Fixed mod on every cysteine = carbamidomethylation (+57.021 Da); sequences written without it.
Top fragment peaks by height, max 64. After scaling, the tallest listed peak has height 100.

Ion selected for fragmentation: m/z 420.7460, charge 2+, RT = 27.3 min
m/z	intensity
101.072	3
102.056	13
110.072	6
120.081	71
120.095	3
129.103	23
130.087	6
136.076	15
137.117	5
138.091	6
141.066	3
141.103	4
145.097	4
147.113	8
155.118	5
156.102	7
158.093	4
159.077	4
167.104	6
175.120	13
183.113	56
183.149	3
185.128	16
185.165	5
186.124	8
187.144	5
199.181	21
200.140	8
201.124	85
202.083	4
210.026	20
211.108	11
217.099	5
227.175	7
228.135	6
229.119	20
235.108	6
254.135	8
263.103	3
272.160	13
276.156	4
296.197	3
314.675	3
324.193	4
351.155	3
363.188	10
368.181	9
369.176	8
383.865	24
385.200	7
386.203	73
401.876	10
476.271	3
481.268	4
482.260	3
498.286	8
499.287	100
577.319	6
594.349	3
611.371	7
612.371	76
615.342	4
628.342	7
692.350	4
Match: EVIINSR[Label:13C(6)15N(4)], 0.99
Modified residues: a heavy SILAC label on R7; Molecular formula: C29[13C]6H63N7[15N]4O12; Precursor mass error: +4.1 ppm; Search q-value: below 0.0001; Protein match: Propionyl-CoA carboxylase alpha chain, mitochondrial (PCCA, P05165); Location: 487-493; Neutral mass: 839.477 Da
Annotated peaks:
101.072	3	?
102.056	13	a1
110.072	6	?
120.081	71	?
120.095	3	?
129.103	23	?
130.087	6	?
136.076	15	?
137.117	5	?
138.091	6	?
141.066	3	?
141.103	4	?
145.097	4	?
147.113	8	?
155.118	5	?
156.102	7	?
158.093	4	?
159.077	4	?
167.104	6	?
175.120	13	?
183.113	56	?
183.149	3	?
185.128	16	y1
185.165	5	?
186.124	8	?
187.144	5	?
199.181	21	internal II-CO
200.140	8	internal IN-CO
201.124	85	a2
202.083	4	internal NS
210.026	20	?
211.108	11	b2-H2O
217.099	5	?
227.175	7	internal II
228.135	6	internal IN
229.119	20	b2
235.108	6	?
254.135	8	?
263.103	3	?
272.160	13	y2
276.156	4	?
296.197	3	?
314.675	3	?
324.193	4	b3-H2O
351.155	3	?
363.188	10	?
368.181	9	?
369.176	8	y3-NH3
383.865	24	?
385.200	7	?
386.203	73	y3
401.876	10	?
476.271	3	?
481.268	4	?
482.260	3	y4-NH3
498.286	8	?
499.287	100	y4
577.319	6	?
594.349	3	?
611.371	7	?
612.371	76	y5
615.342	4	?
628.342	7	?
692.350	4	?

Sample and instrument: Experimental condition: organism: Homo sapiens; hepatitis C virus; strain: Huh7.5; material: cell lysate streptavidin pull-down; extract: biotinylated proteins, streptavidin enrichment, in-gel trypsin digest. Proteolysis: trypsin. Peptides were fragmented with HCD and the spectra were recorded on Q Exactive.